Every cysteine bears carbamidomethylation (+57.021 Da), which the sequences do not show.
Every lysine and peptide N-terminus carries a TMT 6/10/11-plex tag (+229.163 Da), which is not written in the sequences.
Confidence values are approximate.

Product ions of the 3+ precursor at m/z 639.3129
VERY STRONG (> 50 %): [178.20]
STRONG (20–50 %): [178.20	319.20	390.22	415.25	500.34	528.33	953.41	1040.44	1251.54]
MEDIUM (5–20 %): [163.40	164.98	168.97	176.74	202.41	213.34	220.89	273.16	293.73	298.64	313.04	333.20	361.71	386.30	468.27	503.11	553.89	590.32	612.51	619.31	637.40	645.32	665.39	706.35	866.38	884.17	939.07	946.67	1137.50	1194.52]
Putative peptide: GQLHGGPSSCSATGTNR
Match probability: 0.99
Theoretical neutral mass: 1914.9169 Da | Precursor error: -0.0 ppm | Matched intensity: 50% | Cleavages seen: 10 of 16 | Taxon: Achromobacter lyticus | Precursor neutral mass: 1914.917 Da | Specificity: one end was not made by the enzyme | Order not shown by the fragments: G1-Q2, A12-R17
Assignments: 333.20 b4++ | 361.71 b5++ | 390.22 b6++ | 415.25 b2 | 500.34 a3 | 528.33 b3 | 619.31 y6 | 637.40 a4 | 665.39 b4 | 706.35 y7 | 866.38 y8 | 953.41 y9 | 1040.44 y10 | 1137.50 y11 | 1194.52 y12 | 1251.54 y13

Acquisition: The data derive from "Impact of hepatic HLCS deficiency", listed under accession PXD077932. This sample is of Mus musculus origin. Sample conditions: run type: fraction series; material: liver; genotype: Hlcs floxed; time: 24 h fasted; tmt mix: eGFP-injected control and iCre-injected Hlcs liver knockout; fraction: 22. Protein digestion was performed with trypsin. Mass spectrometer Orbitrap Fusion Lumos, fragmentation HCD.